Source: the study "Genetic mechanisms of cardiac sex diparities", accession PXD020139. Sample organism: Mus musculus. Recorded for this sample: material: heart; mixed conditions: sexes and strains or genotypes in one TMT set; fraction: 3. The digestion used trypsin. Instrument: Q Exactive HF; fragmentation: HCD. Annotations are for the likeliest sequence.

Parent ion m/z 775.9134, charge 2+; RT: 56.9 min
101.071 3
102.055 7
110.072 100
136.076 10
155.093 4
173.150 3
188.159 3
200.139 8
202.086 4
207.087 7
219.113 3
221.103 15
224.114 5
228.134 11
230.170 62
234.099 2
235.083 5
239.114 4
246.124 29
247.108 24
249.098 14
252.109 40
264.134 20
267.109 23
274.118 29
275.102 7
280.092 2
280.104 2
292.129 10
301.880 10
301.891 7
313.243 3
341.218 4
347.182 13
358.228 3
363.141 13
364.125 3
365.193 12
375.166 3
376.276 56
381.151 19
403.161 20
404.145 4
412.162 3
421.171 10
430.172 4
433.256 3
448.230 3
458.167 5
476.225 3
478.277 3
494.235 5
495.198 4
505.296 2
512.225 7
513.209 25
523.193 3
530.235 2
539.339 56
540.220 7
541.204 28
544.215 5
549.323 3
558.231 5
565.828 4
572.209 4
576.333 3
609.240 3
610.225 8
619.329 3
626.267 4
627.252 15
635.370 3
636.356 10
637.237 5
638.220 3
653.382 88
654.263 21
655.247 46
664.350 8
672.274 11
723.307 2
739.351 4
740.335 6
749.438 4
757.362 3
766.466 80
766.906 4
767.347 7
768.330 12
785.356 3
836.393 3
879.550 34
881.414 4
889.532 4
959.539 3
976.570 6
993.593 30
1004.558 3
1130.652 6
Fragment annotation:
- 376.28: y1
- 539.34: y2
- 653.38: y3
- 766.47: y4
- 879.55: y5
- 993.59: y6
- 1130.65: y7
- 565.83: y7++
- 292.13: b2
- 421.17: b3
- 558.23: b4
- 672.27: b5
- 785.36: b6
- 635.37: y3-H2O
- 636.36: y3-NH3
- 749.44: y4-NH3
- 976.57: y6-NH3
- 274.12: b2-H2O
- 275.10: b2-NH3
- 403.16: b3-H2O
- 404.15: b3-NH3
- 540.22: b4-H2O
- 541.20: b4-NH3
- 654.26: b5-H2O
- 655.25: b5-NH3
- 767.35: b6-H2O
- 768.33: b6-NH3
- 881.41: b7-NH3
- 101.07: a1
- 264.13: a2
- 530.24: a4
- 757.36: a6
- 766.91: p-H2O++
- 200.14: NI-CO internal
- 224.11: HN-CO internal
- 228.13: NI internal
- 239.11: EH-CO internal
- 249.10: EH-H2O internal
- 252.11: HN internal
- 267.11: EH internal
- 341.22: NII internal
- 363.14: EHN-H2O internal
- 365.19: HNI internal
- 381.15: EHN internal
- 412.16: YEH-H2O internal
- 430.17: YEH internal
- 478.28: HNII internal
- 494.24: EHNI internal
- 544.22: YEHN internal
- 102.06: imm. E
- 110.07: imm. H
- 136.08: imm. Y
- 230.17: whole tag
Possible identities:
  QYEHNIINYK(+229.16): confident, 99%
Molecular formula: C68[13C]4H108N17[15N]O20
Monoisotopic mass: 1549.8092 Da
Intensity explained: 78%